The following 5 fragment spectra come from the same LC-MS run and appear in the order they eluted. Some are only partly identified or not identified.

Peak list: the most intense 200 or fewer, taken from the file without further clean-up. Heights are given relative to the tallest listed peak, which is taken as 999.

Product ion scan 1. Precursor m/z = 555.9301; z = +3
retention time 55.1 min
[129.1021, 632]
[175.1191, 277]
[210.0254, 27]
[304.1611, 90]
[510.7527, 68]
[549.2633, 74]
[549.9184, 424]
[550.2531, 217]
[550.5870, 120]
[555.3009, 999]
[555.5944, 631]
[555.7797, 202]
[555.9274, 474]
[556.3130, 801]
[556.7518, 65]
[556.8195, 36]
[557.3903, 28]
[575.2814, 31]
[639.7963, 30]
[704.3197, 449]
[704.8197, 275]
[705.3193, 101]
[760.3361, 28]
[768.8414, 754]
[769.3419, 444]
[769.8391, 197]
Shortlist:
#1 KEEEEGFVRC(cam)PER picked at isotope +1 (near certain)
What each peak is: y1 at 175.1191; y2 at 304.1611; y8 2+ at 510.7527; p-NH3 3+ at 549.9184; p-NH3 3+ isotope at 550.2531; p-NH3 3+ 2nd isotope at 550.5870; p 3+ at 555.5944; p 3+ isotope at 555.9274; y9 2+ at 575.2814; y10 2+ at 639.7963; y11 2+ at 704.3197; y11 2+ isotope at 704.8197; y11 2+ 2nd isotope at 705.3193; y12-NH3 2+ at 760.3361; y12 2+ at 768.8414; y12 2+ isotope at 769.3419; y12 2+ 2nd isotope at 769.8391

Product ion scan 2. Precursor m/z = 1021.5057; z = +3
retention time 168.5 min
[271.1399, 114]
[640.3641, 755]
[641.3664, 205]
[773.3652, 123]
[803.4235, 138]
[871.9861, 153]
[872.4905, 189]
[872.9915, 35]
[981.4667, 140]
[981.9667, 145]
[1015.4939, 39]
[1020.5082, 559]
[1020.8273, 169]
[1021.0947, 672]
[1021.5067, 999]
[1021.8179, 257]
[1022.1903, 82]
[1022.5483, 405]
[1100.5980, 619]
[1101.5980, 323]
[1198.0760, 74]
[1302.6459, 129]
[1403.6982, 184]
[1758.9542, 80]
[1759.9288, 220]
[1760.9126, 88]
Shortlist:
#1 FPN(deam)GNAAATPFVDKDITSDPSIYPPAEVK (long shot)
#2 FPNGNAAATPFVDKDITSDPSIYPPAEVK picked at isotope +1 (long shot)
#3 FPNGN(deam)AAATPFVDKDITSDPSIYPPAEVK (long shot)
What each peak is, taking the likeliest candidate: y6 at 640.3641; y6 isotope at 641.3664; y7 at 803.4235; p-H2O 3+ at 1015.4939; p 3+ at 1021.5067; y10 at 1100.5980; y10 isotope at 1101.5980; y12 at 1302.6459; y13 at 1403.6982; y16 at 1759.9288

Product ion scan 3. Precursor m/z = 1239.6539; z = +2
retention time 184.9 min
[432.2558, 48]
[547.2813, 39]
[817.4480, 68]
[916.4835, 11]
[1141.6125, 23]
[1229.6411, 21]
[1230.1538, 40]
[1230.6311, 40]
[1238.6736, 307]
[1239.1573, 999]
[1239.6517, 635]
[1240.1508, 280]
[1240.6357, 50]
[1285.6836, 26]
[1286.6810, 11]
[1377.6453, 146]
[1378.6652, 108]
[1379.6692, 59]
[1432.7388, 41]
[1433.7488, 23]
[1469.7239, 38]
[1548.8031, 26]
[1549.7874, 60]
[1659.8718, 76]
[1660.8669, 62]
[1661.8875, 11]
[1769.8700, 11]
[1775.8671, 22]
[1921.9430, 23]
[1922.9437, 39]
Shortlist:
#1 KLAEIFDGGIFGSPDAKEEIIAR picked at isotope +2 (toss-up)
What each peak is: b7 at 817.4480; y10 at 1141.6125; p-H2O 2+ at 1229.6411; p-NH3 2+ at 1230.1538; b12-H2O at 1230.6311; y12 at 1285.6836; y12 isotope at 1286.6810; b14 at 1432.7388; b14 isotope at 1433.7488; y16 at 1659.8718; y16 isotope at 1660.8669; y18 at 1921.9430; y18 isotope at 1922.9437

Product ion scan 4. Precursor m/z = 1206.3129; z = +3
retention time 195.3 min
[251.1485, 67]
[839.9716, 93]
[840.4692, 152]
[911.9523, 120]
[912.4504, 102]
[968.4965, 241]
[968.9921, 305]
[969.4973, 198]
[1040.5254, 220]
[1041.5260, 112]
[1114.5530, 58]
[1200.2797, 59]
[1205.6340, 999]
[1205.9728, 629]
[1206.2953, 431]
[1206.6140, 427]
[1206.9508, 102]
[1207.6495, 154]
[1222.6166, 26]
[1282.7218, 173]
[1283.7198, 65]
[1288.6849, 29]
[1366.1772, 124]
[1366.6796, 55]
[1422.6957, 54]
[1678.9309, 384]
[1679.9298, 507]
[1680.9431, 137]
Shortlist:
#1 HLGTVGGRFDPQGPAGQFIPGLEPLEGEIVIEKR picked at isotope +3 (toss-up)
What each peak is: b2 at 251.1485; y15 2+ at 839.9716; y15 2+ isotope at 840.4692; b18 2+ at 911.9523; b18 2+ isotope at 912.4504; b19 2+ at 968.4965; b19 2+ isotope at 968.9921; b19 2+ 2nd isotope at 969.4973; b10 at 1040.5254; b10 isotope at 1041.5260; y11 at 1282.7218; y11 isotope at 1283.7198; y15 at 1678.9309; y15 isotope at 1679.9298; y15 2nd isotope at 1680.9431

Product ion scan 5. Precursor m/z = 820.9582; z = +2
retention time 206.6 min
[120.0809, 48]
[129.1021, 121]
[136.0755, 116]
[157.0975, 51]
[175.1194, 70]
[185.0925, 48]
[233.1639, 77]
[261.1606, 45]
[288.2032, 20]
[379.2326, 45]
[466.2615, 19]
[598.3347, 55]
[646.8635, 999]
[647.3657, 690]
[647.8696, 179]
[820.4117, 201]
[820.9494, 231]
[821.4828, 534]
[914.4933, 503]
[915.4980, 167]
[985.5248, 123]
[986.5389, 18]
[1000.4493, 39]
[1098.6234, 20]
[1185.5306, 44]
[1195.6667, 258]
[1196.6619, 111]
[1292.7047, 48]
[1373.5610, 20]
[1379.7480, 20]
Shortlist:
#1 LFSPPLAPELASELR picked at isotope +1 (near certain)
What each peak is: immonium F at 120.0809; internal SP-CO at 157.0975; y1 at 175.1194; internal SP at 185.0925; a2 at 233.1639; b2 at 261.1606; y2 at 288.2032; internal PPLA at 379.2326; y11 2+ at 598.3347; y12 2+ at 646.8635; y12 2+ isotope at 647.3657; y12 2+ 2nd isotope at 647.8696; y8 at 914.4933; y8 isotope at 915.4980; y9 at 985.5248; y10 at 1098.6234; y11 at 1195.6667; y11 isotope at 1196.6619; y12 at 1292.7047; y13 at 1379.7480

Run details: Sample from Pseudomonas putida KT2440. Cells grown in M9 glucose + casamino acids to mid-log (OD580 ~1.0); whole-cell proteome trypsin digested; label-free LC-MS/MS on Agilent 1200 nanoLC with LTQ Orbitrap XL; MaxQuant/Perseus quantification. Recorded for this sample: strain: PaW85 (KT2440 isogenic); material: whole cells; genotype: wild type; medium: M9 glucose + casamino acids; time: mid-log phase. The proteins were cleaved with trypsin. Acquired on LTQ Orbitrap XL.